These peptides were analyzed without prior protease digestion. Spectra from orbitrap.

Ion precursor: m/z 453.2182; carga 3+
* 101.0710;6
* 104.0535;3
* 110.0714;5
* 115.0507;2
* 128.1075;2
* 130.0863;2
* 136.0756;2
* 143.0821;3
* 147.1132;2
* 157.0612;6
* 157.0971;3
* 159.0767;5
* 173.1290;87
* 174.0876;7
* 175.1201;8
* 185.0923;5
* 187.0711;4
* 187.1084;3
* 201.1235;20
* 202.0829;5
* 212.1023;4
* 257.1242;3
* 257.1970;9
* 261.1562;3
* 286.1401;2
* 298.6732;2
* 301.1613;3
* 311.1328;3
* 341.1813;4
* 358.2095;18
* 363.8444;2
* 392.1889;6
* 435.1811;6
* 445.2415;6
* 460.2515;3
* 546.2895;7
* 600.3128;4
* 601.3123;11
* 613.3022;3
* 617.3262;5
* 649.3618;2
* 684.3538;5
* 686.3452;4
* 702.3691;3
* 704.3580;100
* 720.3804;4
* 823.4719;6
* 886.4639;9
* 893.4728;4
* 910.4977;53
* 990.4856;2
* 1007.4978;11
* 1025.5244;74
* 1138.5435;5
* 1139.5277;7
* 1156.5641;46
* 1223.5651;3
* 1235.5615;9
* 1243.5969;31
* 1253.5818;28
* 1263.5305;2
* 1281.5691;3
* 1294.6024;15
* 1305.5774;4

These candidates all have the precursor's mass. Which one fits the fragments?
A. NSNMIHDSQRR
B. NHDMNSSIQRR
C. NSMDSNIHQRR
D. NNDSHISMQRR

Which one? C, NSMDSNIHQRR. How many b and y ions match? 4 for A, 2 for B, 8 for C and 2 for D.

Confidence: 99%
What each peak is:
y(8)	1025.5244
y(7)	910.4977
y(9)	1156.5641
y(10)	1243.5969
y(1)	175.1201
a(2)	174.0876
immonium Q	101.0710
y(6)	823.4719
immonium H	110.0714
b(2)	202.0829
y(7)-NH3	893.4728
immonium M	104.0535
y(10)-H2O^2	613.3022
y(4)^2	298.6732
Apparently also in the isolation window: TVSATSPNK/2 at m/z 452.74, with y(1) 147.1132, b(2) 201.1235, y(2) 261.1562, y(3) 358.2095, y(4) 445.2415, y(5) 546.2895, y(6) 617.3262, y(7) 704.3580